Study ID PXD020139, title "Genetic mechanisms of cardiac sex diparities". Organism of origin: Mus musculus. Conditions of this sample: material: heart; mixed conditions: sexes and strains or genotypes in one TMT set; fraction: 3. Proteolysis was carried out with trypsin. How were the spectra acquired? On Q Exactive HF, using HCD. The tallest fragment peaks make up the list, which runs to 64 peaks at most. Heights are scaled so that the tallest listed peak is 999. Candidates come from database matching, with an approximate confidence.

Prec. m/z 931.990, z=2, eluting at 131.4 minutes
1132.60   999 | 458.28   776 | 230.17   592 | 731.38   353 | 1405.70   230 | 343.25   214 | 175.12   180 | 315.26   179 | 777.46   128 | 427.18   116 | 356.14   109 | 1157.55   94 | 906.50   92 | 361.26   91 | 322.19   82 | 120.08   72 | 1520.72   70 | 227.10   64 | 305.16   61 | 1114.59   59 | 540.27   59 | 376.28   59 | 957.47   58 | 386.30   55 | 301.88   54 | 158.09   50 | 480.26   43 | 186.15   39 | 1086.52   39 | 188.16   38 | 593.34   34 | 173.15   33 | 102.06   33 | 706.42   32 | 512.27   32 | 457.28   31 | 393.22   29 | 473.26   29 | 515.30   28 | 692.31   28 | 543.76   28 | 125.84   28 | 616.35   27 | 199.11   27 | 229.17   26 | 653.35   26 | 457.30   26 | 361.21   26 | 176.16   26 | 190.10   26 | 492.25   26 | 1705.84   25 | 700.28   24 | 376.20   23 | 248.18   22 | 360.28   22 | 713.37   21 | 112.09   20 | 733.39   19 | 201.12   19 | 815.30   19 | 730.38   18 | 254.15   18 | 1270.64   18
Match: (tmt)-LN(deam)GTDPEEAILSAFR
P(correct): 99%
Formula: C79[13C]4H132N19[15N]O28 | Theoretical neutral mass: 1861.9624 Da | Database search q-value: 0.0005 | Species: Mus musculus | Precursor neutral mass: 1861.965 Da | Order not fixed by the main ion series: P6-E7
Peak identities: 175.12 (y1), 322.19 (y2), 393.22 (y3), 480.26 (y4), 593.34 (y5), 706.42 (y6), 777.46 (y7), 906.50 (y8), 1132.60 (y10), 1405.70 (y13), 1520.72 (y14), 343.25 (b1), 458.28 (b2), 515.30 (b3), 616.35 (b4), 731.38 (b5), 957.47 (b7), 1086.52 (b8), 1157.55 (b9), 1270.64 (b10), 158.09 (y1-NH3), 305.16 (y2-NH3), 376.20 (y3-NH3), 1114.59 (y10-H2O), 713.37 (b5-H2O), 315.26 (a1), 199.11 (PE-CO internal), 201.12 (LS internal), 227.10 (PE internal), 356.14 (PEE internal), 427.18 (PEEA internal), 540.27 (PEEAI internal), 653.35 (PEEAIL internal), 102.06 (immonium E), 112.09 (immonium R-NH3), 120.08 (immonium F), 230.17 (intact tag)